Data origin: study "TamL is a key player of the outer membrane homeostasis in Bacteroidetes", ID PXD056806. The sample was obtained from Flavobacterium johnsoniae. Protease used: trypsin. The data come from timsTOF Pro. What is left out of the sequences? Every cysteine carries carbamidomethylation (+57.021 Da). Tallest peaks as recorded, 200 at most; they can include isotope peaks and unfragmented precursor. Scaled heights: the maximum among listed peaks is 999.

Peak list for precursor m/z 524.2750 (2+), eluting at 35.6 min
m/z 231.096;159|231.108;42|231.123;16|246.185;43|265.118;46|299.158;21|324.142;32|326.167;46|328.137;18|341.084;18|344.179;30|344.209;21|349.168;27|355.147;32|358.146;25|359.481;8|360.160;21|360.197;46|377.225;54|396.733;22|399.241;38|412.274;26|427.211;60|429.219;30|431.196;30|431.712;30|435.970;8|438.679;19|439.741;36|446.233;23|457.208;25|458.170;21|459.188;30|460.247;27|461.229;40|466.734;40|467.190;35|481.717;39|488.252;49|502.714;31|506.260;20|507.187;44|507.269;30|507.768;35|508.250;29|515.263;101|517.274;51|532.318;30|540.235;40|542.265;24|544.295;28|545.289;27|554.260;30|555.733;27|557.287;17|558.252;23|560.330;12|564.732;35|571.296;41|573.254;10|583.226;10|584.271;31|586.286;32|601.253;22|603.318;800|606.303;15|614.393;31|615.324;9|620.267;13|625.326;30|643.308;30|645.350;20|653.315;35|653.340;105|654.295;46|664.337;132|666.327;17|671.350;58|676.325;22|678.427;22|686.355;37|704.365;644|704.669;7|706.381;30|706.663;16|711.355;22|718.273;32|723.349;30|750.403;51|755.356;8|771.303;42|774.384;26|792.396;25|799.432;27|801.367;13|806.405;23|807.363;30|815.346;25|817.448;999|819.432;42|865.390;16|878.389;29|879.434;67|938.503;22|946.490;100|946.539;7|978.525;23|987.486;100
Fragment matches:
231.096: b2
246.185: y2
326.167: b3-H2O
344.179: b3
360.160: int. EMV
360.197: y3-NH3
377.225: y3
427.211: b4-H2O
457.208: int. PEMV
459.188: int. TPEM
488.252: y4-H2O
506.260: y4
515.263: p-H2O^2
586.286: y5-NH3
603.318: y5
653.315: b6-H2O
686.355: y6-H2O
704.365: y6
799.432: y7-H2O
817.448: y7
946.490: y8
Assignment: TEITPEMVK
Chance of being right: 99%
Modified residues: none
Chemical formula: C45H78N10O16S
Theoretical neutral mass: 1046.5318 Da
Share of listed intensity explained: 56%
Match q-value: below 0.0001
Measured neutral mass: 1046.535 Da
Order not shown by the fragments: V8-K9